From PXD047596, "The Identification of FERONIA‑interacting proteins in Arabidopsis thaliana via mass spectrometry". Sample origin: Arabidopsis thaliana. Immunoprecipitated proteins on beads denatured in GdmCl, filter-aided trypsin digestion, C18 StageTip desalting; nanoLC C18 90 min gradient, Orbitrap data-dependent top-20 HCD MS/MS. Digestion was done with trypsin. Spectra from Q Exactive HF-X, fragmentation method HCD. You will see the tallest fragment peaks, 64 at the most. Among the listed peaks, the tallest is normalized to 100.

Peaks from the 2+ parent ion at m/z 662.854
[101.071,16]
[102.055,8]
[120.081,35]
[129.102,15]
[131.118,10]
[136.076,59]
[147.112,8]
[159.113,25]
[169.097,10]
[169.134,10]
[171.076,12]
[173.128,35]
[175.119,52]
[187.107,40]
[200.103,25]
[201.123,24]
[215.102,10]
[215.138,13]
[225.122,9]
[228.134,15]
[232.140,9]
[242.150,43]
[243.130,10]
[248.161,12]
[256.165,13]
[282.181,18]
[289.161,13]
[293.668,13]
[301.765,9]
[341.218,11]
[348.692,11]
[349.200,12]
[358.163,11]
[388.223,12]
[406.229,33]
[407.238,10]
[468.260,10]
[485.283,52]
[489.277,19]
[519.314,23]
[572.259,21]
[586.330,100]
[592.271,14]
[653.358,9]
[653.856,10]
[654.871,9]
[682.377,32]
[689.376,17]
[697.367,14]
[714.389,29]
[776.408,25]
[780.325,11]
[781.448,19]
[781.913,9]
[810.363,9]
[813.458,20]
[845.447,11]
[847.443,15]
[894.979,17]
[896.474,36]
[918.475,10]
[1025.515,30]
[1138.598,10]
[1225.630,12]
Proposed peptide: VSLEDVYLGTTK (firm, 99%)
Elemental formula: C59H97N13O21 | Calculated monoisotopic mass: 1323.6922 Da | Explained intensity: 33% | Bonds covered: 10 of 11 | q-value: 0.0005 | Taxon: Arabidopsis thaliana | Stretches of unproven order: G9-T10
Peak assignments: immonium E 102.055, y1-H2O 129.102, immonium Y 136.076, y1 147.112, a2 159.113, b2-H2O 169.097, b2 187.107, y2 248.161, b3-H2O 282.181, internal-LED 358.163, y4-H2O 388.223, y4 406.229, y5 519.314, y6 682.377, y7 781.448, y8 896.474, y9 1025.515, y10 1138.598, y11 1225.630